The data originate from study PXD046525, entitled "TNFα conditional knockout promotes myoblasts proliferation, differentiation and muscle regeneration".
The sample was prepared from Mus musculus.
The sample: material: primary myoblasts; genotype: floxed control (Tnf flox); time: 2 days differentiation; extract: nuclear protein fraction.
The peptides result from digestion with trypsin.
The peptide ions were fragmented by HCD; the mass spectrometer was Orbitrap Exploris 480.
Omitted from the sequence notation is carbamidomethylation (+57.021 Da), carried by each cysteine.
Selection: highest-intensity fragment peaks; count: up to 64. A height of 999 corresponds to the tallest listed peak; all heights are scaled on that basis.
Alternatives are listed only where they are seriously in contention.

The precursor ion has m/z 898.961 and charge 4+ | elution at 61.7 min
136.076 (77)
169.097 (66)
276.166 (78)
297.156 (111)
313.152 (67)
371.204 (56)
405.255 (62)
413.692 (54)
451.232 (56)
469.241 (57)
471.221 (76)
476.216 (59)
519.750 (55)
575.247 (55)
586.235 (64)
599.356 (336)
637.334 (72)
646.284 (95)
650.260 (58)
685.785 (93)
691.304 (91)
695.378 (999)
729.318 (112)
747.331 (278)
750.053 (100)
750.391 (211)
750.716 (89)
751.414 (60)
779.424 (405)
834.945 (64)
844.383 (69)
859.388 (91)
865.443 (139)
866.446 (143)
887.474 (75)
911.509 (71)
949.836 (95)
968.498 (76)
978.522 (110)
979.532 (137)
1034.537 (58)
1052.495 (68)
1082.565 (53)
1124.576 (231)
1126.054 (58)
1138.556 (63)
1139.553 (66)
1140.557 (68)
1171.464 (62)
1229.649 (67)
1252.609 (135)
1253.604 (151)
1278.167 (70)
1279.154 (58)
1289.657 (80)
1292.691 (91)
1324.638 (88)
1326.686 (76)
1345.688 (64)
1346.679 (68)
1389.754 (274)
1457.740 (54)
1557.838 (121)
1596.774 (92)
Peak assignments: 371.20 (y(3)) | 1082.57 (y(10)) | 1292.69 (y(12)) | 1389.75 (y(13)) | 695.38 (y(13)(2+)) | 1557.84 (y(15)) | 779.42 (y(15)(2+)) | 968.50 (y(18)(2+)) | 1124.58 (y(21)(2+)) | 750.05 (y(21)(3+)) | 1229.65 (y(23)(2+)) | 1278.17 (y(24)(2+)) | 1326.69 (y(25)(2+)) | 575.25 (b(5)) | 646.28 (b(6)) | 747.33 (b(7)) | 844.38 (b(8)) | 1345.69 (b(13)) | 834.95 (y(16)-17(2+)) | 729.32 (b(7)-18) | 169.10 (PA internal) | 297.16 (PAQ internal) | 313.15 (PSQ internal) | 469.24 (PAQAT internal) | 476.22 (PSQY internal) | 599.36 (PPPPPL internal) | 691.30 (PSQYSQ internal) | 136.08 (Imm-Y) | 750.39 (y(21)(3+) 13C)
Candidates:
- YDPAQATPPPPPLPSQYSQPAPPLSSSSLHIHSK 0.90
Modified residues: none | Chemical formula: C163H246N42O50 | Share of listed intensity explained: 61% | Bond coverage: 14 of 33 | From protein: Tight junction protein 1 (Tjp1, P39447) | Position in protein: 1417-1450 | Protein's organism: Mus musculus | Measured neutral mass: 3591.815 Da
Looks chimeric with: LHGADTEDSEDQAANCLDLDFVTR/3 at m/z 898.06, with 276.17 (y(2)) | 637.33 (y(5)) | 865.44 (y(7)) | 978.52 (y(8)) | 1138.56 (y(9))